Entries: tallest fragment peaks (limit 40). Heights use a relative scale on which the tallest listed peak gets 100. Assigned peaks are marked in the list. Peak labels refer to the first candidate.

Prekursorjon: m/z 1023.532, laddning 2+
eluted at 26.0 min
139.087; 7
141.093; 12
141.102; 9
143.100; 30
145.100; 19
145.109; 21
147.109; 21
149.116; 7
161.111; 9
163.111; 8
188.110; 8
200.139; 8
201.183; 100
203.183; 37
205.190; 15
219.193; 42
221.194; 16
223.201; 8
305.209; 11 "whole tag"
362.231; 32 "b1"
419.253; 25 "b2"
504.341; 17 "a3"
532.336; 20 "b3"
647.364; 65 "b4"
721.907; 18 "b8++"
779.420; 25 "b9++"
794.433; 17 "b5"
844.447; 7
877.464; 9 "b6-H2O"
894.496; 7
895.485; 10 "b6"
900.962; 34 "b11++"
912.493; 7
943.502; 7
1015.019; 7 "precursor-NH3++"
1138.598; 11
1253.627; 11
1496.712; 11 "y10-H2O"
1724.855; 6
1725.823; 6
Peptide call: [iTRAQ8plex]-GGLDFTK[iTRAQ8plex]DDENIN, 99%
Theoretical neutral mass: 2045.0527 Da
Backbone bonds with an ion: 9 of 12
Species: Microcystis aeruginosa
Observed mass: 2045.049 Da
Peptide ends: one end was not made by the enzyme
Residues the ladder does not order: K7-D8, E10-N11, I12-N13

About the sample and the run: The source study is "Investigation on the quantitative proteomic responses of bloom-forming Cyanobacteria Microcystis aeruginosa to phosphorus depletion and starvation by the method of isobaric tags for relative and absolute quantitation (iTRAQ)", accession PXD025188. Taxonomy: Microcystis aeruginosa. Cells ground in liquid nitrogen, TCA/acetone precipitation, SDT lysis, FASP trypsin digestion, 8-plex iTRAQ labelling, pooled, SCX fractionation into 15 fractions, C18 nanoLC-MS/MS (60 min) on Q Exactive, positive mode, top-10 HCD. Experimental condition: strain: FACHB-905; material: cells; medium: BG-11 with varied phosphorus; time: 7 days; mixed conditions: phosphorus 5.4 mg/L (2 replicates), 0.054 mg/L (3 replicates), 0 mg/L (3 replicates); fraction: SCX fraction 7. Peptides were produced with trypsin as the protease. Run on Q Exactive HF, fragmented with HCD.